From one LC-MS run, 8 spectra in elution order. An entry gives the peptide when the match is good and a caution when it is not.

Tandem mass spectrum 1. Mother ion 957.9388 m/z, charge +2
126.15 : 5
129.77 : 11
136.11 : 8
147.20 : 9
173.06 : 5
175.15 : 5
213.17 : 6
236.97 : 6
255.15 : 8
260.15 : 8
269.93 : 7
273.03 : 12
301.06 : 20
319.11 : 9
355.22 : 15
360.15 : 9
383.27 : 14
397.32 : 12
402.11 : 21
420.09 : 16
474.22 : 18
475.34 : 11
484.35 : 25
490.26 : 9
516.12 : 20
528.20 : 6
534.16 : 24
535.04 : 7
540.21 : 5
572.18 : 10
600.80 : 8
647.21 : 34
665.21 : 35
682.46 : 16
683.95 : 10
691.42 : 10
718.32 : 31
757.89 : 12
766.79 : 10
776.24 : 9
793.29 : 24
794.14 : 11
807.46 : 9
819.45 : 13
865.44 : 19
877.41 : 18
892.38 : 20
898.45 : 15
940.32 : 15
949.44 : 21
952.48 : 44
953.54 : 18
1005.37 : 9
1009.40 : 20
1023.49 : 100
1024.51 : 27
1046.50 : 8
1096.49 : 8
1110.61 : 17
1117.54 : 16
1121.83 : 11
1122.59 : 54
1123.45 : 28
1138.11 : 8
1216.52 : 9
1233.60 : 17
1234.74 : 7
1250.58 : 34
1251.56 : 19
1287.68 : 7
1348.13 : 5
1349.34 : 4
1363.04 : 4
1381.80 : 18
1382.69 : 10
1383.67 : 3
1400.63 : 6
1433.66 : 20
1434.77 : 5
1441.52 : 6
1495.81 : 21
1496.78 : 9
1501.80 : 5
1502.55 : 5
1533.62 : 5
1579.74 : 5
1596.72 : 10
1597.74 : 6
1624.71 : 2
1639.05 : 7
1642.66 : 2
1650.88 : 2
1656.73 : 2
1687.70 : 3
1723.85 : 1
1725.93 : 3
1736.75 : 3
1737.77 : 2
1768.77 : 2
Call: [Acetyl]-M[Oxidation]ETNMQVASFAYSHIK
Assignment confidence: 90%
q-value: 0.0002 | Protein match: Vitellogenin 2 (vtg2, Q1MTC4) | Order not fixed by the main ion series: A11-Y12
Fragment matches: 136.11 -> immonium Y, 147.20 -> y1, 260.15 -> y2, 301.06 -> b2-H2O, 319.11 -> b2, 397.32 -> y3, 402.11 -> b3-H2O, 420.09 -> b3, 484.35 -> y4, 516.12 -> b4-H2O, 534.16 -> b4, 535.04 -> b4 isotope, 647.21 -> b5-H2O or y5, 665.21 -> b5, 682.46 -> y12-H2O 2+, 691.42 -> y12 2+, 718.32 -> y6, 776.24 -> b6-NH3, 793.29 -> b6, 794.14 -> b6 isotope, 865.44 -> y7, 892.38 -> b7, 952.48 -> y8, 953.54 -> y8 isotope, 1023.49 -> y9, 1024.51 -> y9 isotope, 1122.59 -> y10, 1123.45 -> y10 isotope, 1233.60 -> y11-NH3, 1234.74 -> y11-NH3 isotope, 1250.58 -> y11, 1251.56 -> y11 isotope, 1381.80 -> y12, 1382.69 -> y12 isotope, 1495.81 -> y13, 1496.78 -> y13 isotope, 1579.74 -> y14-NH3, 1596.72 -> y14, 1597.74 -> y14 isotope, 1725.93 -> y15, 1768.77 -> b15

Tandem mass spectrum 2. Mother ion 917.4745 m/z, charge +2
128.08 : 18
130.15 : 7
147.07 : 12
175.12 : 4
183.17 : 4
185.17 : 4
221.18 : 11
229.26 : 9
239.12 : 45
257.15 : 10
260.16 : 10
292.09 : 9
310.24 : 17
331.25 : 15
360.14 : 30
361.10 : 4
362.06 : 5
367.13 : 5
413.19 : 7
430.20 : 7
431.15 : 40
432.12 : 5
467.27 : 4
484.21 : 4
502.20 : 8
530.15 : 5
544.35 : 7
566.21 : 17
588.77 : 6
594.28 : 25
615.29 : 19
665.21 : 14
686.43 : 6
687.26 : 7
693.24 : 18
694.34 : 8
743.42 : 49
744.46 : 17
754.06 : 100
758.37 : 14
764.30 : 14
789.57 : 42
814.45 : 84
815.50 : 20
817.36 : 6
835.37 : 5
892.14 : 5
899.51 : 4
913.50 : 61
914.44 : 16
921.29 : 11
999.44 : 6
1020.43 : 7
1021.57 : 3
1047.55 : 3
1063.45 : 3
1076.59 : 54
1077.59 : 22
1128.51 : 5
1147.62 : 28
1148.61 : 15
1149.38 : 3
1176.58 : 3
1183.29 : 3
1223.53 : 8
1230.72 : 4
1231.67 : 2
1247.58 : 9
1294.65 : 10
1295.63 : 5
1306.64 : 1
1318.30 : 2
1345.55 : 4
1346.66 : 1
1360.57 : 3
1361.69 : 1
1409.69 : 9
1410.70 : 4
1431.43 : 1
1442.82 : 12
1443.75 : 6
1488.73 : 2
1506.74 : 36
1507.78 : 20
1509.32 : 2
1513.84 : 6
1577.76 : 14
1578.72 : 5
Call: [Acetyl]-ITAPDM[Oxidation]AYVAGAANVAIK
Assignment confidence: 80%
Could also be: something unlisted (20%)
Fragment matches: 128.08 -> a1, 130.15 -> y1-NH3, 147.07 -> y1, 229.26 -> a2, 239.12 -> b2-H2O, 257.15 -> b2, 260.16 -> y2, 310.24 -> b3-H2O, 331.25 -> y3, 413.19 -> y4-NH3, 430.20 -> y4, 544.35 -> y5, 615.29 -> y6, 686.43 -> y7, 687.26 -> b6, 743.42 -> y8, 744.46 -> y8 isotope, 754.06 -> y15 2+, 758.37 -> b7, 789.57 -> y16 2+, 814.45 -> y9, 815.50 -> y9 isotope, 913.50 -> y10, 914.44 -> y10 isotope, 921.29 -> b8, 1020.43 -> b9, 1021.57 -> b9 isotope, 1063.45 -> a10, 1076.59 -> y11, 1077.59 -> y11 isotope, 1147.62 -> y12, 1294.65 -> y13, 1295.63 -> y13 isotope, 1409.69 -> y14, 1410.70 -> y14 isotope, 1488.73 -> y15-H2O, 1506.74 -> y15, 1507.78 -> y15 isotope, 1577.76 -> y16, 1578.72 -> y16 isotope

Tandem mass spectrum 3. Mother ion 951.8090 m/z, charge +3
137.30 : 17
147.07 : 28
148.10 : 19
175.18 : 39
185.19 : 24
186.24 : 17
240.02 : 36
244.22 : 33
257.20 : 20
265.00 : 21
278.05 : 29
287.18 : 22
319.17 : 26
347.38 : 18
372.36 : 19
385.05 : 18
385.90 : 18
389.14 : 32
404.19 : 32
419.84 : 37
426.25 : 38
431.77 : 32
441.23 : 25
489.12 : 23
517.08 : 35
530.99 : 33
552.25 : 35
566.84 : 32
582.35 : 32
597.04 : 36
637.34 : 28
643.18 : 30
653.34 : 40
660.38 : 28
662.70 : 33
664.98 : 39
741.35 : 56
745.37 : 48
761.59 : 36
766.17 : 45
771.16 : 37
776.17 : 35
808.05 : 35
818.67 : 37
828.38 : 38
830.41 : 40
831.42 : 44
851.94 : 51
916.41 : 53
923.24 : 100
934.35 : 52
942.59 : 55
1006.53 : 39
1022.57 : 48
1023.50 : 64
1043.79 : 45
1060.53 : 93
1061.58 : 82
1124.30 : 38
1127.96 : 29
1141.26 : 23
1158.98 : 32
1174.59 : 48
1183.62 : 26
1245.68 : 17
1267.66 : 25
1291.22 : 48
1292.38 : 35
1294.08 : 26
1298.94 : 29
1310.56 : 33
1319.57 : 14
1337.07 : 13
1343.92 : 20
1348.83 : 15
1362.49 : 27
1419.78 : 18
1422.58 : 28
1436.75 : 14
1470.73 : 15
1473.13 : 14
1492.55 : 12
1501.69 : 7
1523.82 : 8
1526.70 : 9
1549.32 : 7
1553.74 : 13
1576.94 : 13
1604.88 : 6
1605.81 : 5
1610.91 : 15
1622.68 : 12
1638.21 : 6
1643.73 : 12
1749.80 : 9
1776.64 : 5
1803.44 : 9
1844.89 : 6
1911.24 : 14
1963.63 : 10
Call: [Carbamidomethyl]-ISLEHTGQVGLDEDEISGDGNLLGSIK
Assignment confidence: 50%
Could also be: ISLEH[Carbamidomethyl]TGQVGLDEDEISGDGNLLGSIK (20%); something unlisted (30%)
Fragment matches for the first candidate: 147.07 -> y1, 319.17 -> b5 2+, 347.38 -> y3, 404.19 -> y4, 517.08 -> y5, 530.99 -> y11 2+, 597.04 -> b11 2+, 637.34 -> b5, 776.17 -> b14 2+, 828.38 -> y24 3+, 831.42 -> y16 2+, 916.41 -> y9, 923.24 -> b8, 1022.57 -> b9, 1060.53 -> y11, 1174.59 -> b11-H2O, 1298.94 -> y25 2+, 1436.75 -> b13, 1643.73 -> y16-H2O, 1776.64 -> b16-NH3

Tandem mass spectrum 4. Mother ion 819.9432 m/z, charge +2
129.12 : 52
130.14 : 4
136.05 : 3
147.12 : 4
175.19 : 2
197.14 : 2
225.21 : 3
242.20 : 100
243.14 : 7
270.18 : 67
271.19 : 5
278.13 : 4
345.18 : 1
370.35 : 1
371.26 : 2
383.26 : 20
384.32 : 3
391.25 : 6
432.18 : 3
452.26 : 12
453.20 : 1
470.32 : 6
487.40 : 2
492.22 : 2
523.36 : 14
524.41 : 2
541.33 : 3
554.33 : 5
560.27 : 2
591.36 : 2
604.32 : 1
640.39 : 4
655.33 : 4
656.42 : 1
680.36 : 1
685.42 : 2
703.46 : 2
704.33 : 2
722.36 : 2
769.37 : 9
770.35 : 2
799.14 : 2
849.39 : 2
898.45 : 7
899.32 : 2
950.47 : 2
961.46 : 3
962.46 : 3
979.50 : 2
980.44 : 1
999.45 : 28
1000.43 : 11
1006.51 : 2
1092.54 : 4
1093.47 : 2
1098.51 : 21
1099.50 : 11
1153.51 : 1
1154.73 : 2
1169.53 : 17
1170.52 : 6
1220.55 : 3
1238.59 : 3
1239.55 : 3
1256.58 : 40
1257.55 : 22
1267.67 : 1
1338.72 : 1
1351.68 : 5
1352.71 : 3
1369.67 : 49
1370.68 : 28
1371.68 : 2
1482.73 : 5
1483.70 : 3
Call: [Carbamidomethyl]-VLLSAVTENTYLMK
Assignment confidence: 45%
Could also be: something unlisted (55%)
Fragment matches: 129.12 -> a1, 136.05 -> immonium Y, 147.12 -> y1, 242.20 -> a2, 270.18 -> b2, 278.13 -> y2, 383.26 -> b3, 384.32 -> b3 isotope, 391.25 -> y3, 452.26 -> b4-H2O, 453.20 -> b4-H2O isotope, 470.32 -> b4, 523.36 -> b5-H2O, 524.41 -> b5-H2O isotope, 541.33 -> b5, 554.33 -> y4, 640.39 -> b6, 655.33 -> y5, 656.42 -> y5 isotope, 769.37 -> y6, 770.35 -> y6 isotope, 898.45 -> y7, 899.32 -> y7 isotope, 999.45 -> y8, 1000.43 -> y8 isotope, 1098.51 -> y9, 1099.50 -> y9 isotope, 1169.53 -> y10, 1170.52 -> y10 isotope, 1220.55 -> a11, 1238.59 -> y11-H2O, 1256.58 -> y11, 1257.55 -> y11 isotope, 1351.68 -> y12-H2O, 1369.67 -> y12, 1370.68 -> y12 isotope, 1482.73 -> y13, 1483.70 -> y13 isotope

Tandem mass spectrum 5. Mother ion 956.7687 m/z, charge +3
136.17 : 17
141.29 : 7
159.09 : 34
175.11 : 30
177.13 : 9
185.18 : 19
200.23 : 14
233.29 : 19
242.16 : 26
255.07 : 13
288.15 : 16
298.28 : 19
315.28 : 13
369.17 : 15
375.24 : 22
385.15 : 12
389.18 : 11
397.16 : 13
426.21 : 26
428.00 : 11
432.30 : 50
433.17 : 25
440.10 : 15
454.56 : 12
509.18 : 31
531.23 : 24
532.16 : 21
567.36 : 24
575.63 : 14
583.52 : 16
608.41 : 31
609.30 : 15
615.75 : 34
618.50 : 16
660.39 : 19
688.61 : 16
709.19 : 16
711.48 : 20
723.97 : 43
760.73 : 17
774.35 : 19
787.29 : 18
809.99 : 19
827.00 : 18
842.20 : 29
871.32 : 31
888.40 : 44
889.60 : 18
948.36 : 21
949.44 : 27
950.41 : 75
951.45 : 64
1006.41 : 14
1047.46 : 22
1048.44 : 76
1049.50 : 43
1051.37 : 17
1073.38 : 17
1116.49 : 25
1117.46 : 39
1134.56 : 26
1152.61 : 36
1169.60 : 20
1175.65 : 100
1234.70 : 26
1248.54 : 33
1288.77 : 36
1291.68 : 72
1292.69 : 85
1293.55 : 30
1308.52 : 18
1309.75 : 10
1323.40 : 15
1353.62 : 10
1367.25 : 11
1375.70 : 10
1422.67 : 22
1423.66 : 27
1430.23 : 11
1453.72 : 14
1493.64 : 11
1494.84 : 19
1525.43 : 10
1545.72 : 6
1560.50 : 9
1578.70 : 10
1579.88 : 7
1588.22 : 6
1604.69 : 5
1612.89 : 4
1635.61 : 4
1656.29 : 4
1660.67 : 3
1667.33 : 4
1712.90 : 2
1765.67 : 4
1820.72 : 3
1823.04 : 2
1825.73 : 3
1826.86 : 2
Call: not identified

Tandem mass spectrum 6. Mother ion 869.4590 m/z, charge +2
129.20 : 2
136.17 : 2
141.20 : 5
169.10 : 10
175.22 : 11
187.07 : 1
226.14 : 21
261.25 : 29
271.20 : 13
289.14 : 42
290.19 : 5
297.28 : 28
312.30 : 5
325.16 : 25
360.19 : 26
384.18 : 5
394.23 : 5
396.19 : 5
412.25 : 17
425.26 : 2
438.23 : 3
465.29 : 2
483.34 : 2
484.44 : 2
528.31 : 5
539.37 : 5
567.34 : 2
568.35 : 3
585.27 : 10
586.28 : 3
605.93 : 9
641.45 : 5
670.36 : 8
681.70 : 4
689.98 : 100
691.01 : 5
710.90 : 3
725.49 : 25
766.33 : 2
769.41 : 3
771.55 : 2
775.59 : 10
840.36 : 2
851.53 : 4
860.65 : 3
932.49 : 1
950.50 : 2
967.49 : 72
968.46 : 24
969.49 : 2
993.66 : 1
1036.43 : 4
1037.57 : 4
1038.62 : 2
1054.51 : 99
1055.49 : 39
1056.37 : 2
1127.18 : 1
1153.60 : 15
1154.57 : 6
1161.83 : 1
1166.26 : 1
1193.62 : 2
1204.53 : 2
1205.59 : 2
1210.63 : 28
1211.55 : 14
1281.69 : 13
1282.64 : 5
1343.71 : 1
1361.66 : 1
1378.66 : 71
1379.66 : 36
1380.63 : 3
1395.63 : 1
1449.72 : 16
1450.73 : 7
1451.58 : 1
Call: [Acetyl]-VFAPAGVSPTVMNLHR
Assignment confidence: 70%
Could also be: something unlisted (30%)
Fragment matches: 175.22 -> y1, 261.25 -> a2, 271.20 -> b2-H2O, 289.14 -> b2, 312.30 -> y2, 360.19 -> b3, 425.26 -> y3, 528.31 -> b5, 539.37 -> y4, 567.34 -> b6-H2O, 585.27 -> b6, 586.28 -> b6 isotope, 605.93 -> y11 2+, 641.45 -> y12 2+, 670.36 -> y5, 689.98 -> y13 2+, 725.49 -> y14 2+, 769.41 -> y6, 771.55 -> b8, 840.36 -> a9, 860.65 -> parent-H2O 2+, 950.50 -> y8-NH3, 967.49 -> y8, 968.46 -> y8 isotope, 969.49 -> b10, 1036.43 -> y9-H2O, 1037.57 -> y9-NH3, 1038.62 -> y9-NH3 isotope, 1054.51 -> y9, 1055.49 -> y9 isotope, 1153.60 -> y10, 1154.57 -> y10 isotope, 1193.62 -> y11-NH3, 1210.63 -> y11, 1211.55 -> y11 isotope, 1281.69 -> y12, 1282.64 -> y12 isotope, 1378.66 -> y13, 1379.66 -> y13 isotope, 1449.72 -> y14, 1450.73 -> y14 isotope

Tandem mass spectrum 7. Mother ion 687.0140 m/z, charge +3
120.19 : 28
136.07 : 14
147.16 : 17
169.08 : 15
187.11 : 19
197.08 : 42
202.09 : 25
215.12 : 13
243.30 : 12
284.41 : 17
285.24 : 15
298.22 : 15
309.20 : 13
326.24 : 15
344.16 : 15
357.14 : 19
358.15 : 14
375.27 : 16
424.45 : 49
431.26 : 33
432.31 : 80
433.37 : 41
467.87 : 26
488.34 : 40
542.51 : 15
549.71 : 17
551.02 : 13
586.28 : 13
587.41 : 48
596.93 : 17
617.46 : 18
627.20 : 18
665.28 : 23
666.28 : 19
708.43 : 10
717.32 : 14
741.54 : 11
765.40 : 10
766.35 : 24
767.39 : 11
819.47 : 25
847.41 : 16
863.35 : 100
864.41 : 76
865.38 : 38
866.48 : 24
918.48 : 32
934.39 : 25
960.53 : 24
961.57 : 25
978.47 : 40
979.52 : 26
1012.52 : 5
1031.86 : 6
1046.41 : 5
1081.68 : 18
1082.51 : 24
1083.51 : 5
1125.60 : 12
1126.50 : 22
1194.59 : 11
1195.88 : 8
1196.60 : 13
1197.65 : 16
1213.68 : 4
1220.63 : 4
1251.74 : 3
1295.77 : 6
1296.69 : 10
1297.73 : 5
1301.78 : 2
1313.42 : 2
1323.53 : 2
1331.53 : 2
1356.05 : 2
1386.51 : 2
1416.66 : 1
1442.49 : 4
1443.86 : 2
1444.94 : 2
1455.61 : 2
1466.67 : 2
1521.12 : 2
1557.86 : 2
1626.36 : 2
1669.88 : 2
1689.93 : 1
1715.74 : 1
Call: [Delta:H(2)C(2)]-LGEPGHFTLFAPTNAAFDK
Assignment confidence: 90%
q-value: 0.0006 | Protein match: Periostin (postnb, A0A0R4IS83) | Order not fixed by the main ion series: P4-H6, N14-D18
Fragment matches: 120.19 -> immonium F, 147.16 -> y1, 169.08 -> a2, 197.08 -> b2, 298.22 -> a3, 309.20 -> b6 2+, 326.24 -> b3, 432.31 -> y8 2+, 467.87 -> y9 2+, 665.28 -> y6, 766.35 -> y7, 767.39 -> y7 isotope, 847.41 -> b8-H2O, 863.35 -> y8, 934.39 -> y9, 960.53 -> y18 2+, 978.47 -> b9, 979.52 -> b9 isotope, 1125.60 -> b10, 1194.59 -> y11, 1196.60 -> b11, 1295.77 -> y12

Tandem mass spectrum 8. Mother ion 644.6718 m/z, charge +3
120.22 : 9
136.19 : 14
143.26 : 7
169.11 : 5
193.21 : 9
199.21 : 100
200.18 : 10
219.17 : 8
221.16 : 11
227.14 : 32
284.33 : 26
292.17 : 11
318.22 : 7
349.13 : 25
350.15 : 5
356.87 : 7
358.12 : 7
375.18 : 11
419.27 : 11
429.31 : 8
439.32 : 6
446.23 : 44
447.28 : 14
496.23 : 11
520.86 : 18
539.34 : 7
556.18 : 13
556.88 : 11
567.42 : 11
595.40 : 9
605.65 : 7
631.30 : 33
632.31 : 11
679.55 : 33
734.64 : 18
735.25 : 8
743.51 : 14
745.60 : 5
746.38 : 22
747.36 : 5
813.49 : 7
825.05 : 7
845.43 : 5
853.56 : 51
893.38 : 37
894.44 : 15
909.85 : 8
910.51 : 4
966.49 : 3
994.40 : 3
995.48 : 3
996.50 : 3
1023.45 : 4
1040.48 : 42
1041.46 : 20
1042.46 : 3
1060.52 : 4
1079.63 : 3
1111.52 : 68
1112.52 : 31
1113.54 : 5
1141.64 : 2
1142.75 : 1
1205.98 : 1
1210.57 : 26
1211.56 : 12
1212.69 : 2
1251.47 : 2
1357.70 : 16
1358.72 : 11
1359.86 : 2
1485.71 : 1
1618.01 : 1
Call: LLGYQFVAFFDK[Carbamidomethyl]PSSR
Assignment confidence: 75%
Could also be: something unlisted (25%)
Fragment matches: 120.22 -> immonium F, 136.19 -> immonium Y, 199.21 -> a2, 227.14 -> b2, 349.13 -> y3, 350.15 -> y3 isotope, 419.27 -> a4, 446.23 -> y4, 496.23 -> y12 3+, 520.86 -> y8 2+, 556.18 -> y9 2+, 605.65 -> y10 2+, 631.30 -> y5, 632.31 -> y5 isotope, 679.55 -> y11 2+, 743.51 -> y12 2+, 746.38 -> y6, 747.36 -> y6 isotope, 825.05 -> y13 2+, 853.56 -> y14 2+, 893.38 -> y7, 894.44 -> y7 isotope, 909.85 -> y15 2+, 1023.45 -> y8-NH3, 1040.48 -> y8, 1041.46 -> y8 isotope, 1111.52 -> y9, 1112.52 -> y9 isotope, 1210.57 -> y10, 1211.56 -> y10 isotope, 1357.70 -> y11, 1358.72 -> y11 isotope, 1485.71 -> y12

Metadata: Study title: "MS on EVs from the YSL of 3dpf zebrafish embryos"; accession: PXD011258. organism=Danio rerio. Recorded for this sample: material: extracellular vesicles. The enzyme used for digestion was trypsin. Which instrument and fragmentation? LTQ Orbitrap and HCD. Expect fragment mass errors of up to 0.5 m/z.